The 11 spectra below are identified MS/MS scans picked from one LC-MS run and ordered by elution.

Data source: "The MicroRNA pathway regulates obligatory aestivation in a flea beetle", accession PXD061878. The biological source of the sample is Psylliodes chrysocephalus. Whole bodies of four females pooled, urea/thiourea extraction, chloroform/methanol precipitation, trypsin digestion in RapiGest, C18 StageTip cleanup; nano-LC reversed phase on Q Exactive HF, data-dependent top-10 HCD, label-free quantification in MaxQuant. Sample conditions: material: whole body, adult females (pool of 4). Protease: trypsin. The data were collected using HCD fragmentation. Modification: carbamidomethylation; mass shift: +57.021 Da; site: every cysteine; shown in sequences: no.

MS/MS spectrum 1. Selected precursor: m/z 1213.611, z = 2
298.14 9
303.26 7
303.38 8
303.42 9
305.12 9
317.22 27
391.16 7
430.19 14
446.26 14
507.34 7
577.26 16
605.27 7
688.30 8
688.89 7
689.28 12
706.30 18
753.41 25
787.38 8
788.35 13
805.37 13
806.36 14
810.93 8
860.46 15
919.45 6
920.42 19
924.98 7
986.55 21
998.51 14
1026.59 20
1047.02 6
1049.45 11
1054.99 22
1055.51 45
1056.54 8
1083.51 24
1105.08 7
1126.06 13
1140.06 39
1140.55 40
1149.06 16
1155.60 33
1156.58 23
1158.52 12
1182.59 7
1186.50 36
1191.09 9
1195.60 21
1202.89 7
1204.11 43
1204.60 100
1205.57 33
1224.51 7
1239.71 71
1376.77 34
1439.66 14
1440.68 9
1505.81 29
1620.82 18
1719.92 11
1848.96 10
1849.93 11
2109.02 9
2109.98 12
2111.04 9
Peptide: DTVNFEVDEHPRPQTTLEGLK selected as M+1
Estimated probability: 0.99
Runners-up: none close
Modified residues: none
Measured neutral mass: 2425.207 Da (M+1 peak)
Peak identities: 1204.60 parent-NH3^2+, 1239.71 y11, 1055.51 y18^2+, 1204.11 parent-H2O^2+, 1140.06 b20^2+, 1186.50 b10, 1376.77 y12, 1155.60 y20^2+, 1505.81 y13, 317.22 y3, 753.41 y13^2+, 1083.51 b19^2+, 1054.99 b18^2+, 986.55 y9, 920.42 b8, 1620.82 y14, 706.30 b6, 577.26 b5, 860.46 y15^2+, 446.26 y4, 998.51 y17^2+, 430.19 b4, 1439.66 b12, 788.35 b7-NH3, 805.37 b7, 689.28 b6-NH3, 1719.92 y15, 1049.45 b9, 1848.96 y16, 298.14 b3-H2O, 2109.02 b18, 787.38 b7-H2O, 688.30 b6-H2O, 810.93 y14^2+, 924.98 y16^2+, 1105.08 y19^2+, 688.89 y12^2+, 391.16 internal NFE, 1047.02 y18-NH3^2+

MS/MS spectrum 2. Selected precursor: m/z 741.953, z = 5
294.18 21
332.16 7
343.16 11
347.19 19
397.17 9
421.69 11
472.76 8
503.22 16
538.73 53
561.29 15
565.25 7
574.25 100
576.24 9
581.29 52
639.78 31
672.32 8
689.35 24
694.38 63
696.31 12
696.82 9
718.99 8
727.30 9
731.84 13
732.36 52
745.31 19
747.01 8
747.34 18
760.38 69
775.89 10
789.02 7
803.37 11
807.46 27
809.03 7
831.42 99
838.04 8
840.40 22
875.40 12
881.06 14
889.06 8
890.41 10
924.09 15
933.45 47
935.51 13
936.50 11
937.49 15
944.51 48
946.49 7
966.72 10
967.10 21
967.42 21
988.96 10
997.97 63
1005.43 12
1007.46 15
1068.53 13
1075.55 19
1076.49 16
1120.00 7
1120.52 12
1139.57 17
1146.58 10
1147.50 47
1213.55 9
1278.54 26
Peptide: FSPPKHETFFKDDANHDPQWSEEQIISAEFK selected as M+1
Estimated probability: 0.85
Runners-up: none close
Modified residues: none
Measured neutral mass: 3704.729 Da (M+1 peak)
Peak identities: 694.38 b6, 581.29 y5, 807.46 y7, 294.18 y2, 747.34 b19^3+ isotope, 924.09 b23^3+, 1007.46 b17^2+, 881.06 b22^3+, 935.51 y8, 747.01 b19^3+, 838.04 b21^3+, 1120.00 b19^2+, 332.16 b3, 809.03 b20^3+

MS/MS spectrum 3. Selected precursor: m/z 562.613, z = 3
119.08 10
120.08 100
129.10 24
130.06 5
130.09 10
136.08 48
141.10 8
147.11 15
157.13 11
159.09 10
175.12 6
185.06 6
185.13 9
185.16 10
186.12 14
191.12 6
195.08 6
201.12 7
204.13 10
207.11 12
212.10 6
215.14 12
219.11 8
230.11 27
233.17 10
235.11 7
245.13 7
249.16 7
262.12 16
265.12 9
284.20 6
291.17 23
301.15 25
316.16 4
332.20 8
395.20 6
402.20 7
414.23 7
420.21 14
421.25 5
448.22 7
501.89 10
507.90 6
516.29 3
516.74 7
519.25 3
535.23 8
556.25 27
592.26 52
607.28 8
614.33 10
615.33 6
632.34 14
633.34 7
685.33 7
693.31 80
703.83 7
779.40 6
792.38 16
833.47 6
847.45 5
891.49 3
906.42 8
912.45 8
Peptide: TQAIFAFNVTGDESGK selected as M+1
Estimated probability: 0.99
Runners-up: none close
Modified residues: none
Measured neutral mass: 1684.817 Da (M+1 peak)
Peak identities: 120.08 imm F, 693.31 y7, 592.26 y6, 230.11 b2, 301.15 b3, 129.10 y1-H2O, 291.17 y3, 792.38 y8, 262.12 internal FN, 147.11 y1, 186.12 y2-H2O, 420.21 y4, 632.34 b6, 157.13 internal AI-CO, 614.33 b6-H2O, 130.09 y1-NH3, 204.13 y2, 185.13 internal AI, 219.11 internal FA, 332.20 internal AIF, 535.23 y5, 906.42 y9, 402.20 y4-H2O, 414.23 b4, 201.12 internal VT, 212.10 b2-H2O, 779.40 b7, 191.12 internal FA-CO

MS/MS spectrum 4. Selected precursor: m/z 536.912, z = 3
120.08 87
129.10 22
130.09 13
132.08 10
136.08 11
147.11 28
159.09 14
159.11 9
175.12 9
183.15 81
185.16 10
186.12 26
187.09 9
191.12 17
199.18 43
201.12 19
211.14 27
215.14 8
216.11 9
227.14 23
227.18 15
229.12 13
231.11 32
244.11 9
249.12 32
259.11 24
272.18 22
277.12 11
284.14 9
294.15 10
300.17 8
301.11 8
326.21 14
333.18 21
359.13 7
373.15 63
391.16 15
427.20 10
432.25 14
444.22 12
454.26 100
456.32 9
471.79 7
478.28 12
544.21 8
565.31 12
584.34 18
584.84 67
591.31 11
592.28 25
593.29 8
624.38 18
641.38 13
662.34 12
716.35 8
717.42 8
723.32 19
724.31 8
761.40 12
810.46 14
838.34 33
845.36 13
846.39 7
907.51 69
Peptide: GWDQGLLDMCVGEK selected as M+1
Estimated probability: 0.90
Runners-up: none close
Modified residues: only the fixed ones
Measured neutral mass: 1607.714 Da (M+1 peak)
Peak identities: 838.34 y7, 147.11 y1, 592.28 y5, 129.10 y1-H2O, 333.18 y3, 723.32 y6, 432.25 y4, 159.09 imm W, 130.09 y1-NH3, 216.11 a2, 244.11 b2, 544.21 b5, 359.13 b3

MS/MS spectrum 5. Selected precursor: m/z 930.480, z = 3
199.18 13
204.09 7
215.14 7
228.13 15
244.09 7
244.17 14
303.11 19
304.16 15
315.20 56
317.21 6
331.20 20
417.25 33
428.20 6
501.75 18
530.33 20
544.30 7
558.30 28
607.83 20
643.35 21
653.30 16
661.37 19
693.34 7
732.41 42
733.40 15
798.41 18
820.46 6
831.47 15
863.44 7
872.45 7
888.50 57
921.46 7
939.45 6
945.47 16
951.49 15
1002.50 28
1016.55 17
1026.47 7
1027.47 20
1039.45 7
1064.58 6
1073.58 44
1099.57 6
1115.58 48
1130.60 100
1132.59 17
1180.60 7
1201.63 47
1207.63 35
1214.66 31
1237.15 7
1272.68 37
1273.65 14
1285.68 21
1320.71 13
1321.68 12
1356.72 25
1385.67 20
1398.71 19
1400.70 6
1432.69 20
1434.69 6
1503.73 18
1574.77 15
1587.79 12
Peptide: LVREDGQFGLVAACAAGGQGVAMILER selected as M+1
Estimated probability: 0.99
Runners-up: none close
Modified residues: only the fixed ones
Measured neutral mass: 2788.418 Da (M+1 peak)
Peak identities: 1130.60 y11, 888.50 y8, 1115.58 b10, 1201.63 y12, 1073.58 y10, 732.41 y6, 1272.68 y13, 417.25 y3, 1214.66 b11, 558.30 b10^2+, 1002.50 b9, 1356.72 b13, 1285.68 b12, 643.35 b12^2+, 1432.69 y14, 607.83 b11^2+, 530.33 y4, 303.11 internal AAC, 661.37 y5, 798.41 b7, 501.75 b9^2+, 1503.73 y15, 1016.55 y9, 945.47 b8, 228.13 internal GVA, 304.16 y2, 1574.77 y16, 831.47 y7, 1587.79 b15

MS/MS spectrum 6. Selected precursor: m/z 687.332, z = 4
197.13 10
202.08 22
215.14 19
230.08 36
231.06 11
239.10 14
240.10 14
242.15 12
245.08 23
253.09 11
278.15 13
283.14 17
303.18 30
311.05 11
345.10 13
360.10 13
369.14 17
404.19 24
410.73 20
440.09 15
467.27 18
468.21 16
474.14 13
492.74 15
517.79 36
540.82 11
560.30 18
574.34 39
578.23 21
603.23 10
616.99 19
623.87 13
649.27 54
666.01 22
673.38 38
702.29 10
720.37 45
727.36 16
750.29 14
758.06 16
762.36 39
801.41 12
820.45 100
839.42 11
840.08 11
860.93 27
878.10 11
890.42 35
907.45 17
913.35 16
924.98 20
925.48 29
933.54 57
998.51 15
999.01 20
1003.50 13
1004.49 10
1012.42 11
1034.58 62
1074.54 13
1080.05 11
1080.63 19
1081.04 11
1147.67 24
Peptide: NDDEIYFKDDDEVLTIFLRPCK selected as M+1
Estimated probability: 0.99
Runners-up: none close
Modified residues: only the fixed ones
Measured neutral mass: 2745.299 Da (M+1 peak)
Peak identities: 820.45 y6, 1034.58 y8, 933.54 y7, 720.37 y17^3+, 574.34 y9^2+, 673.38 y5, 230.08 b2, 517.79 y8^2+, 925.48 y15^2+ isotope, 860.93 y14^2+, 1147.67 y9, 404.19 y3, 245.08 internal DE, 666.01 y16^3+, 202.08 a2, 410.73 y6^2+, 999.01 y16^2+ isotope, 924.98 y15^2+, 616.99 y15^3+, 215.14 internal LT, 467.27 y7^2+, 560.30 y4, 758.06 y18^3+, 998.51 y16^2+, 750.29 b6, 360.10 internal DDE, 623.87 y10^2+, 345.10 b3, 839.42 y20^3+, 1080.05 y17^2+, 231.06 internal DD, 197.13 internal LT-H2O

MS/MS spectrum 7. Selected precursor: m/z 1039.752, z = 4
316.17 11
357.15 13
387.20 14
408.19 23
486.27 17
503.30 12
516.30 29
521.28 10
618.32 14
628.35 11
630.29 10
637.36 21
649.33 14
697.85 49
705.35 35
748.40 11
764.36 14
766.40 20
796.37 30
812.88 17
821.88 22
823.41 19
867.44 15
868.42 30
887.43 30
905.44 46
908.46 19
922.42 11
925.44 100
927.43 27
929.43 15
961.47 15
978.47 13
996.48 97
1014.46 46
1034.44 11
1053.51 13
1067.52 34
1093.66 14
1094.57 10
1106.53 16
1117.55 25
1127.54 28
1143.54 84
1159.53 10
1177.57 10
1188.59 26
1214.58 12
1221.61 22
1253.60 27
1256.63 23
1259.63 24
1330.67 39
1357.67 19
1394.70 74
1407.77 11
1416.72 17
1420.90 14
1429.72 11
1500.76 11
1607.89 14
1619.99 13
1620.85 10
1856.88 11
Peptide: MTSASGITGVPPLTIDEGPGEAGTYTQEPGLLSYNEICTK selected as M+1
Estimated probability: 0.90
Runners-up: none close
Modified residues: only the fixed ones
Measured neutral mass: 4154.979 Da (M+1 peak)
Peak identities: 1394.70 y12, 697.85 y12^2+, 1014.46 y8, 905.44 b10, 868.42 y15-NH3^2+, 887.43 b10-H2O, 1127.54 y9, 927.43 y7, 408.19 y3, 637.36 internal PPLTID, 764.36 y6, 649.33 y11^2+, 1214.58 y22^2+, 521.28 y4, 630.29 b7-H2O

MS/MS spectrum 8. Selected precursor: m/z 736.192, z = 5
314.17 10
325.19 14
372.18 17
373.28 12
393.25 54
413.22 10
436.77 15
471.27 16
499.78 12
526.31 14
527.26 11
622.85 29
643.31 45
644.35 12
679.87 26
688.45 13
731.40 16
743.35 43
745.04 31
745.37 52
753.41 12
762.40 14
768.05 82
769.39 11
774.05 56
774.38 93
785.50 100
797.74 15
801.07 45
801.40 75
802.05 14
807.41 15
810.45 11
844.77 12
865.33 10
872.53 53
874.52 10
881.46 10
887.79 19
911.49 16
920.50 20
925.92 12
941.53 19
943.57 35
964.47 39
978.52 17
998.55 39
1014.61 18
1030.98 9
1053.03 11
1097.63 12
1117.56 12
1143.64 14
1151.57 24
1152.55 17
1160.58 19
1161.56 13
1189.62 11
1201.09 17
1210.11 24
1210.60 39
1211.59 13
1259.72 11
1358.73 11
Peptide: IKNSNSLIHWTLDSAEHSAQSVLEAASPAMILLK selected as M+2
Estimated probability: 0.85
Runners-up: none close
Modified residues: none
Measured neutral mass: 3675.924 Da (M+2 peak)
Peak identities: 785.50 y7, 774.38 b21^3+ isotope, 774.05 b21^3+, 393.25 y7^2+, 872.53 y8, 745.37 b20^3+ isotope, 943.57 y9, 745.04 b20^3+, 1151.57 b21-H2O^2+, 1210.11 b22^2+, 887.79 b24^3+, 1160.58 b21^2+, 1014.61 y10, 1201.09 b22-H2O^2+, 436.77 y8^2+, 526.31 internal PAMIL, 1143.64 y11, 688.45 y6, 644.35 b6, 844.77 b23^3+, 373.28 y3, 1053.03 b19^2+, 413.22 internal PAMI, 314.17 internal LEA

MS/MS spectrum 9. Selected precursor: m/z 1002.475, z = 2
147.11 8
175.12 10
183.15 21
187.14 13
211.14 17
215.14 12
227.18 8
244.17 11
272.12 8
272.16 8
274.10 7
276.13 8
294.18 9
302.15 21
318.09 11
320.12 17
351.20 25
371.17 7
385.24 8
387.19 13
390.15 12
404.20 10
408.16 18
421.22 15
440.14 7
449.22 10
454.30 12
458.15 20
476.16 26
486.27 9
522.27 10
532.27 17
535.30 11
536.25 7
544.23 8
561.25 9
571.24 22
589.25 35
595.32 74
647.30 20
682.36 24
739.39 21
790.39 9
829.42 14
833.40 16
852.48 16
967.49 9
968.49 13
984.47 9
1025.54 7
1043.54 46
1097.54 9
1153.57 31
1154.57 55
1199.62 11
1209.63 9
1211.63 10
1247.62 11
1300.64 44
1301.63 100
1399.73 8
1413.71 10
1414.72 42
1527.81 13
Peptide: SDDSALIFGEDIGFGGVFR selected as M+2
Estimated probability: 0.90
Runners-up: none close
Modified residues: none
Measured neutral mass: 2002.935 Da (M+2 peak)
Peak identities: 1301.63 y12 isotope, 1154.57 y11 isotope, 1300.64 y12, 1414.72 y13 isotope, 589.25 b6, 1153.57 y11, 476.16 b5, 682.36 y6, 571.24 b6-H2O, 739.39 y7, 458.15 b5-H2O, 852.48 y8, 968.49 y9 isotope, 318.09 b3, 535.30 y5, 175.12 y1, 1413.71 y13, 967.49 y9, 561.25 a6, 272.16 internal SAL, 385.24 internal SALI, 274.10 internal DSA

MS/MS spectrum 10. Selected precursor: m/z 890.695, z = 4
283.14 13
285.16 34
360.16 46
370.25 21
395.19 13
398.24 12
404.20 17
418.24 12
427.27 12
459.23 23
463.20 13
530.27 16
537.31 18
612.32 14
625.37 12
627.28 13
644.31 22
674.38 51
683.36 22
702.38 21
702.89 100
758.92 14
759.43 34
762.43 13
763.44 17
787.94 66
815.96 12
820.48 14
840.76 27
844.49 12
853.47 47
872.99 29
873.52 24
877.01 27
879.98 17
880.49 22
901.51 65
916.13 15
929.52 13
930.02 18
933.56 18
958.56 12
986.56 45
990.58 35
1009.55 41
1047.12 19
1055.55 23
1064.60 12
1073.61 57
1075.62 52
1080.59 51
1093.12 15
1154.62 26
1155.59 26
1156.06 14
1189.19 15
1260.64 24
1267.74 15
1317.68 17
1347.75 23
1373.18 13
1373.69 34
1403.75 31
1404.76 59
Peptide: DLMVANPAPEPLCCMVELIGCLPTLHEHVLK selected as M+3
Estimated probability: 0.90
Runners-up: none close
Modified residues: only the fixed ones
Measured neutral mass: 3558.751 Da (M+3 peak)
Peak identities: 1404.76 y12 isotope, 1073.61 y9, 360.16 b3, 759.43 y13^2+ isotope, 285.16 internal VAN, 1373.69 y23^2+ isotope, 1403.75 y12, 459.23 b4, 644.31 b6, 880.49 y15^2+ isotope, 702.38 y12^2+, 537.31 y9^2+, 930.02 y16^2+ isotope, 879.98 y15^2+, 763.44 y6 isotope, 530.27 b5, 758.92 y13^2+, 395.19 internal PAPE, 627.28 b6-NH3, 1373.18 y23^2+, 762.43 y6, 929.52 y16^2+, 283.14 internal ANP, 958.56 y8-H2O, 625.37 y5

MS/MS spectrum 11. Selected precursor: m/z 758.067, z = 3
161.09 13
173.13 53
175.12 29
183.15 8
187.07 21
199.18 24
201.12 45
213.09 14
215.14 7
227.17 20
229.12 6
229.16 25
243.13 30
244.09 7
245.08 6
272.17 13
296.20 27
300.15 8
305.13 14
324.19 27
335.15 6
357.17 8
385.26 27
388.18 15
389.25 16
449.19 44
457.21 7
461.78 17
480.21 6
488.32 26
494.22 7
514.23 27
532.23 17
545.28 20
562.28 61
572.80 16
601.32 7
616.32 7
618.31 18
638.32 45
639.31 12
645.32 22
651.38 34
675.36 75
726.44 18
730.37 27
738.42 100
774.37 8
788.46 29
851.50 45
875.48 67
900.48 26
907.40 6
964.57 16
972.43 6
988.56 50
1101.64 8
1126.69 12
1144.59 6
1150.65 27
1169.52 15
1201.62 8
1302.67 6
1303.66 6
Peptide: TVFSDELDTLGELISYVTLR selected as M+1
Estimated probability: 0.99
Runners-up: none close
Modified residues: none
Measured neutral mass: 2271.179 Da (M+1 peak)
Peak identities: 738.42 y6, 173.13 a2, 851.50 y7, 201.12 b2, 651.38 y5, 175.12 y1, 1150.65 y10, 488.32 y4, 389.25 y3, 964.57 y8, 774.37 b7-H2O, 300.15 internal LGE, 907.40 b8